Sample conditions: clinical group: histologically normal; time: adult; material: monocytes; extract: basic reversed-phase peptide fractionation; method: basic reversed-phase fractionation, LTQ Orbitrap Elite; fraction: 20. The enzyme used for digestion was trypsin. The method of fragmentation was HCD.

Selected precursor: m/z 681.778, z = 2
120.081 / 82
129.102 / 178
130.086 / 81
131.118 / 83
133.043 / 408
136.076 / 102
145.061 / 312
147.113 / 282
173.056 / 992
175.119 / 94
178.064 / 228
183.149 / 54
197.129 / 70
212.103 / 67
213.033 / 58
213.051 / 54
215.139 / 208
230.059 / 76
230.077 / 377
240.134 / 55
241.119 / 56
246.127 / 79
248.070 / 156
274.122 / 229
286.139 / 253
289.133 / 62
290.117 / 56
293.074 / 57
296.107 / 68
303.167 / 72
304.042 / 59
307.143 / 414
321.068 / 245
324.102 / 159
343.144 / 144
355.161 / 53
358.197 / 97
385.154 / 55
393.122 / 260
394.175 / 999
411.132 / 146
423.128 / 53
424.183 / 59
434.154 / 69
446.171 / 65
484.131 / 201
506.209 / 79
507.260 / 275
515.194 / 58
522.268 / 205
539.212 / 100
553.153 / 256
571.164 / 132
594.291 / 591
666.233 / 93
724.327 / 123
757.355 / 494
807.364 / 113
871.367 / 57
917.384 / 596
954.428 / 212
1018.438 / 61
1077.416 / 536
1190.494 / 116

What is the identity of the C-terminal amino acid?
Residue: lysine (K).

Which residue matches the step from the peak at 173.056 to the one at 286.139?
The gap amounts to 113.083; the matching residue is leucine or isoleucine (L/I) at residue mass 113.084.

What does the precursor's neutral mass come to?
1361.541 Da, from (m/z − 1.00728) × 2.

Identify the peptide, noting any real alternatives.
(carb)-EIC(cam)C(cam)YSISC(cam)K
How sure: confident

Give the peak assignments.
129.102: y1-H2O; 130.086: y1-NH3; 133.043: Imm-C(cam); 136.076: Imm-Y; 145.061: a1; 147.113: y1; 173.056: b1; 230.059: internal SC(cam)-H2O; 246.127: internal IC(cam)-CO; 248.070: internal SC(cam); 274.122: internal IC(cam); 286.139: b2; 289.133: y5-NH3^2+; 290.117: y2-NH3; 293.074: internal C(cam)C(cam)-CO; 296.107: internal C(cam)Y-CO; 307.143: y2; 321.068: internal C(cam)C(cam); 324.102: internal C(cam)Y; 393.122: internal C(cam)YS-H2O; 394.175: y3; 411.132: internal C(cam)YS; 434.154: internal IC(cam)C(cam); 446.171: b3; 484.131: internal C(cam)C(cam)Y; 507.260: y4; 539.212: y8^2+; 571.164: internal C(cam)C(cam)YS; 594.291: y5; 757.355: y6; 917.384: y7; 1077.416: y8; 1190.494: y9

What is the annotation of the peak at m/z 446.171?
Peak m/z 446.171 -> b3: the first 3 residues (EIC), charge 1+.

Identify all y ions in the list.
y1, y2, y3, y4, y5, y6, y7, y8 and y9.